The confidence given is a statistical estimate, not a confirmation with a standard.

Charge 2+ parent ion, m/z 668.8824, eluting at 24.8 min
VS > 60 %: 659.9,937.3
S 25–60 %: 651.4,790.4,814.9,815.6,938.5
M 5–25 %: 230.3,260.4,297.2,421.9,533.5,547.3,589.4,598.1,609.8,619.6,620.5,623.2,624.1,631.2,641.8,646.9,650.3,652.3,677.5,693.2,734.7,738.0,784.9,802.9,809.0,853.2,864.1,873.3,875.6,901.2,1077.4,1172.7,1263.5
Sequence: ASLKFISGGSEIK
Match probability: 0.99
Modifications: none
Mass error: +7.8 ppm
Intensity explained: 42%
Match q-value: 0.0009
Protein match: Cystathionine ABC transporter, substrate binding protein (lp_3214, F9UTB8)
Taxon: Lactiplantibacillus plantarum
Fragment annotation: 659.9 [prec-H2O++], 937.3 [y9], 938.5 [y9 M+1], 790.4 [y8], 1172.7 [b12-H2O], 533.5 [y10++ or y5], 547.3 [b5], 1077.4 [b11], 677.5 [y7], 260.4 [y2]

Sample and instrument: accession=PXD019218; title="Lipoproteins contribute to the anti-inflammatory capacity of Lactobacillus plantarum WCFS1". The sample was sourced from Lactiplantibacillus plantarum WCFS1. The sample: strain: WCFS1; material: culture supernatant proteins; medium: chemically defined medium; extract: TCA precipitation, SDS-PAGE gel slices; genotype: lgt deletion mutant; fraction: gel slice 5. The peptides come from proteins digested with trypsin. Recorded with CID fragmentation (instrument: LTQ Orbitrap). Fragment tolerance: 0.5 m/z.